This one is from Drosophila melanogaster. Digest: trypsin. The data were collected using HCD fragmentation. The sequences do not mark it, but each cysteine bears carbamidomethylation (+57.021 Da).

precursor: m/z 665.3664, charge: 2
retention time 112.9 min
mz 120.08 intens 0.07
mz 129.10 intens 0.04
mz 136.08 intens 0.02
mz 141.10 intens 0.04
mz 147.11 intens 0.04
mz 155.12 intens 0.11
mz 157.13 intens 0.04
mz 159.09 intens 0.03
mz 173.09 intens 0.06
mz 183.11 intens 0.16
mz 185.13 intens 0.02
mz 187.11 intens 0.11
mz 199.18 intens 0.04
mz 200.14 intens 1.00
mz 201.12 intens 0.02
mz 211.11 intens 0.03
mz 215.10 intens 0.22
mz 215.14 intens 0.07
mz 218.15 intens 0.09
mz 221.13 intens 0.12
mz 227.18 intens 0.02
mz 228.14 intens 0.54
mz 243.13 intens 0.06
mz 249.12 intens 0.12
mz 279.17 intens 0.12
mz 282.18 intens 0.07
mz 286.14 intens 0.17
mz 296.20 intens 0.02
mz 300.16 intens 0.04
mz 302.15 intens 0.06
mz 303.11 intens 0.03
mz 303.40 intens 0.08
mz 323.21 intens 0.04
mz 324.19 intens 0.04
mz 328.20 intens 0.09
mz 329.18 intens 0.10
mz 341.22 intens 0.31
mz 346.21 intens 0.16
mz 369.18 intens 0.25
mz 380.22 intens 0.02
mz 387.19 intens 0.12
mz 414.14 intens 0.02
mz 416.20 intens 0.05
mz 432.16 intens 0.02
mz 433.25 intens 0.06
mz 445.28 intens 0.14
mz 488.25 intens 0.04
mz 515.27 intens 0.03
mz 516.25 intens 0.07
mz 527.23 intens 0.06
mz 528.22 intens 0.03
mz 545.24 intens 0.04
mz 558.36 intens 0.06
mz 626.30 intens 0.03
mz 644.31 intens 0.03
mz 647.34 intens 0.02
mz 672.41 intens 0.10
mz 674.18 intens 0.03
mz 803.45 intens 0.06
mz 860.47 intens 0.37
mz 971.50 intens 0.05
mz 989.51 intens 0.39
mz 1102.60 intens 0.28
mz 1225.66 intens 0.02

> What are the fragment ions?
147.11: y1, 218.15: y2, 346.21: y3, 445.28: y4, 558.36: y5, 672.41: y6, 803.45: y7, 860.47: y8, 989.51: y9, 1102.60: y10, 228.14: b2, 341.22: b3, 129.10: y1-H2O, 201.12: y2-NH3, 328.20: y3-H2O, 329.18: y3-NH3, 971.50: y9-H2O, 211.11: b2-NH3, 323.21: b3-H2O, 324.19: b3-NH3, 200.14: a2, 199.18: int. LL-CO, 215.14: int. LE-CO, 227.18: int. LL, 243.13: int. LE, 300.16: int. LEG, 303.11: int. GMN, 416.20: int. GMNL, 432.16: int. EGMN

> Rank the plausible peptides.
NLLEGMNLVQAK (prob. 99%)

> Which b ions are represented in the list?
b2 and b3.

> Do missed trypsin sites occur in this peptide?
The peptide contains none.